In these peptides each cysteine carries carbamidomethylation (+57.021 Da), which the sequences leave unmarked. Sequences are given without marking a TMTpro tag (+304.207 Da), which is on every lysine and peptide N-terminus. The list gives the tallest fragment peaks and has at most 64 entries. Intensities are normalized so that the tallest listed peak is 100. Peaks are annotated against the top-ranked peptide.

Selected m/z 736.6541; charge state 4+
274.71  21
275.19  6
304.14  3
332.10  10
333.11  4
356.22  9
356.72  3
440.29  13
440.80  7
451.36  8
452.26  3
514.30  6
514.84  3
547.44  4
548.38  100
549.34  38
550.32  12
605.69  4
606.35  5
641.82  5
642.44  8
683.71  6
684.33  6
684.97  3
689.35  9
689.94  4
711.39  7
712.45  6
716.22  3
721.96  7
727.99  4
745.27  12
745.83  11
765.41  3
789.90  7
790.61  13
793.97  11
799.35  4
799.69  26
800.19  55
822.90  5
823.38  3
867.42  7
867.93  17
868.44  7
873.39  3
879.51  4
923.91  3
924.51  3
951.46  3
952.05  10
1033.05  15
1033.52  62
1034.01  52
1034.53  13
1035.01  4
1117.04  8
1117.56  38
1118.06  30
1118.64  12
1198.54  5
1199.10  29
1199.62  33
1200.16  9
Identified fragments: 451.36 y1; 548.38 y2; 274.71 y2^2; 711.39 y3; 356.22 y3^2; 879.51 y5; 440.29 y5^2; 1199.62 b8; 867.93 b12^2; 951.46 b14^2; 1033.52 b15^2; 1117.56 b17^2; 1199.10 b18^2; 549.34 y2 M+1
Peptide call: FFTDLVATTNYRPAYPAYPK
Confidence: 0.99
Next best: none in contention
Modifications: only the fixed ones | Share of listed intensity explained: 45% | Bonds covered: 7 of 19 | From protein: N-Acetyl-D-glucosamine ABC transport system, sugar-binding protein (KY5_5558c, A0A291QGC8) | Species: Streptomyces formicae | Precursor neutral mass: 2942.587 Da

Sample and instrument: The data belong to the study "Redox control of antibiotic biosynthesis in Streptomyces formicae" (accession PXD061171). Source organism: Streptomyces formicae. Sample details: material: whole-cell biomass; medium: SFM agar; time: 5 days growth. The sample was digested using trypsin. The instrument in this experiment was Orbitrap Eclipse; ions were fragmented by CID. Fragments were measured at unit resolution, so match them within 0.5 m/z.